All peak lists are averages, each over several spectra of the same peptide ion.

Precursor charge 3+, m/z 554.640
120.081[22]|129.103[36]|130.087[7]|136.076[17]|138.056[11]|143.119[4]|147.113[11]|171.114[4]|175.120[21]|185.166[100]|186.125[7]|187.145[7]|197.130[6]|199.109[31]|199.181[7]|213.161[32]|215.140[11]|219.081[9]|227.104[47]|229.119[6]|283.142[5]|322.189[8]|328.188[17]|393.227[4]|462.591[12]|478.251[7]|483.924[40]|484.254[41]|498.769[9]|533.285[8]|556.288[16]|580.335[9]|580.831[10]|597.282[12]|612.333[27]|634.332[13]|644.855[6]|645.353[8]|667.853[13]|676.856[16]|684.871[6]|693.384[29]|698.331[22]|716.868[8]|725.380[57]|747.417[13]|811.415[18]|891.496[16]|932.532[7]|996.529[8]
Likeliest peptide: VLPELNGKLTGM[+15.9949]AFR
P(correct): 99%
Share of listed intensity explained: 79% | Source protein: Glyceraldehyde-3-phosphate dehydrogenase A (gapA, P0A9B2) | Residues: 218-232 | Taxon: Escherichia coli | Order not shown by the fragments: V1-L2, L5-N6, G7-K8, G11-M12
What each peak is:
120.081[22] imm F|129.103[36] ?|130.087[7] ?|136.076[17] ?|138.056[11] ?|143.119[4] ?|147.113[11] ?|171.114[4] ?|175.120[21] y1|185.166[100] a2|186.125[7] GK internal|187.145[7] LT-CO internal|197.130[6] LT-H2O internal|199.109[31] PE-CO internal|199.181[7] ?|213.161[32] b2|215.140[11] LT internal|219.081[9] M[+15.9949]A internal|227.104[47] PE internal|229.119[6] ?|283.142[5] ?|322.189[8] y2|328.188[17] ?|393.227[4] y3|462.591[12] ?|478.251[7] ?|483.924[40] y13+++|484.254[41] y13+++ M+1|498.769[9] y9++|533.285[8] y5-CH4SO|556.288[16] ?|580.335[9] y11-CH4SO++|580.831[10] y11-CH4SO++ M+1|597.282[12] y5|612.333[27] y11++|634.332[13] y6-CH4SO|644.855[6] y12-CH4SO++|645.353[8] y12-CH4SO++ M+1|667.853[13] y12-H2O++|676.856[16] y12++|684.871[6] ?|693.384[29] y13-CH4SO++|698.331[22] y6|716.868[8] y13-NH3++|725.380[57] y13++|747.417[13] y7-CH4SO|811.415[18] y7|891.496[16] ?|932.532[7] y9-CH4SO|996.529[8] y9

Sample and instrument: This one is from Escherichia coli. Fragmentation used: HCD.